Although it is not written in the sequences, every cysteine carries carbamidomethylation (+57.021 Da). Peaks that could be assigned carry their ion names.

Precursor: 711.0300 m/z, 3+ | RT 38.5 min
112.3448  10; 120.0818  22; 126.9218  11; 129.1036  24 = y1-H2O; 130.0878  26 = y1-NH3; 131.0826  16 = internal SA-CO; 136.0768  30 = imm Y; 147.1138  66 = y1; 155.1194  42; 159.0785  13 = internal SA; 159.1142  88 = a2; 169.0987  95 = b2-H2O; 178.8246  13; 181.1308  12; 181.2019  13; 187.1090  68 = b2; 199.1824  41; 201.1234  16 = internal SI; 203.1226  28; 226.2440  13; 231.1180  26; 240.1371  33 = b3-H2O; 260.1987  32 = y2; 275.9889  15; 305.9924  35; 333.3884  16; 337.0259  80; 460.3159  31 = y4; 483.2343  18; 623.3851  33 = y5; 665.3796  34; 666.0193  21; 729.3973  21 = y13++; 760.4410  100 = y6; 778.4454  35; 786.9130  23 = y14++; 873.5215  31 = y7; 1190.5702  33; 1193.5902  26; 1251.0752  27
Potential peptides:
1) VSASDVDEGNNGLIHYSIIK [90%]
Mods: none
Chemical formula: C92H147N25O33
Calculated monoisotopic mass: 2130.0593 Da
Matched intensity: 57%
Species: Homo sapiens
Neutral mass: 2130.068 Da
Residues whose order the peaks leave open: V1-S2, A3-V6, E8-L13, S17-I18

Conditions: Taxonomy: Homo sapiens. enzyme=trypsin. Fragmentation mode: HCD.